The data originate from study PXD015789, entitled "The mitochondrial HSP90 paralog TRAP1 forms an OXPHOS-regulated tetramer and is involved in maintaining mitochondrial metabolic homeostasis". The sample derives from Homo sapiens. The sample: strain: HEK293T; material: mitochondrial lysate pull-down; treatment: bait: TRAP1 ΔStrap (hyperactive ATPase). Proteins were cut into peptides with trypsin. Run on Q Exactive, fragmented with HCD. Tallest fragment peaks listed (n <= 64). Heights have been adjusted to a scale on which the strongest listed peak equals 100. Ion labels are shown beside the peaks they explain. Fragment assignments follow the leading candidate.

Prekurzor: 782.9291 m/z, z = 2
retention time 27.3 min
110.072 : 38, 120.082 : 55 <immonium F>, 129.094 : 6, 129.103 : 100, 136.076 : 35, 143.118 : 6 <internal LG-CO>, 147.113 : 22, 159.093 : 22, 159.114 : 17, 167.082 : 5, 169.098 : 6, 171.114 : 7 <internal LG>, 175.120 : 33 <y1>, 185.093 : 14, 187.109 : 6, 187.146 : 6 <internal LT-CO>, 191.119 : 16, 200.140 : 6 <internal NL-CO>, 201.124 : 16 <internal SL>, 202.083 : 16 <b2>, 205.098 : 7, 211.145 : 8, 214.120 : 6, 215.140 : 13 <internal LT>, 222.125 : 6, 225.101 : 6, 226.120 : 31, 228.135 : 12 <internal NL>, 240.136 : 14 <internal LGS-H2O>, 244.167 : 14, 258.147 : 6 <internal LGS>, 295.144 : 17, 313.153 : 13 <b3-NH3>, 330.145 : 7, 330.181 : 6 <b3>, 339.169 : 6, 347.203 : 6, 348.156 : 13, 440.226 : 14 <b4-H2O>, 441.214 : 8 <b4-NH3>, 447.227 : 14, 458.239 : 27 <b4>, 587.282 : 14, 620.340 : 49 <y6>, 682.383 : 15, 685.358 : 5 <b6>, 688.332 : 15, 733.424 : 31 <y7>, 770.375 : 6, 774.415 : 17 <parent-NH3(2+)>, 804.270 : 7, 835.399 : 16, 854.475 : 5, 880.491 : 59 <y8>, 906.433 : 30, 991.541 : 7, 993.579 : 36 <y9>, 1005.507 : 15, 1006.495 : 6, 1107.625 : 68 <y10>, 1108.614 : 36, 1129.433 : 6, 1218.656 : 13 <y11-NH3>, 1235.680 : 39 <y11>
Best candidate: SNKQNLFLGSLTSR
Probability: 99%
Other candidates: none close
Monoisotopic mass: 1563.8369 Da
Share of listed intensity explained: 49%
Species: Homo sapiens